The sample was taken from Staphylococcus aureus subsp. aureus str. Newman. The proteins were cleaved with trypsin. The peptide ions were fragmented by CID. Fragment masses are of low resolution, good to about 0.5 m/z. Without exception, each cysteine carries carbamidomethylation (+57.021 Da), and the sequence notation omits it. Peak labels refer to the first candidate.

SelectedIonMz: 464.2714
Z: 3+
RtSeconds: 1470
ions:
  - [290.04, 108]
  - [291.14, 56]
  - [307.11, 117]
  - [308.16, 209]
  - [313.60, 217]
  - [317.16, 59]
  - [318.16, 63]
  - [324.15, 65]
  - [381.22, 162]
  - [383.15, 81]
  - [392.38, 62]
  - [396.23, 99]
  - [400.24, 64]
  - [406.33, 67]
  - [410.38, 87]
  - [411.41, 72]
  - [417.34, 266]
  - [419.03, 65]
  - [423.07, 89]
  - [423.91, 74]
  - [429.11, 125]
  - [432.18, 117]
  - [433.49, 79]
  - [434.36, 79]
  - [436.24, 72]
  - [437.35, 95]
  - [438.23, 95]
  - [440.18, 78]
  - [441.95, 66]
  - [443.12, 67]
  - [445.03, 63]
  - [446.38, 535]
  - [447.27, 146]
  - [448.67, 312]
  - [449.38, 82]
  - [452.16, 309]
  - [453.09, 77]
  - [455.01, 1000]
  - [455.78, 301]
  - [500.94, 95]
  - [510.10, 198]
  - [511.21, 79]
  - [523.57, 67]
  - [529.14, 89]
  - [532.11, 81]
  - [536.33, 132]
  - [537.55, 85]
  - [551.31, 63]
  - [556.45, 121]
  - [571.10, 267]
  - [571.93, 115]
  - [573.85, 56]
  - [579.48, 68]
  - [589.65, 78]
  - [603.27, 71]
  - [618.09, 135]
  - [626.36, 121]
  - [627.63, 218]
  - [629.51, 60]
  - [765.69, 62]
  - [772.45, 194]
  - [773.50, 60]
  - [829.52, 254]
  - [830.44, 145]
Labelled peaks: 529.14 y5 | 626.36 y6 +P | 313.60 y6^2 | 629.51 b5 | 765.69 b6 +K(+8) | 383.15 b6^2 | 532.11 b9^2 +PAE | 440.18 y4-H2O
Sequence: K(+8)LHELK(+8)PAEGSR(+10) (0.98)
Calculated mass: 1389.7939 Da
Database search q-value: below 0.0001
Organism: Staphylococcus aureus
Precursor neutral mass: 1389.792 Da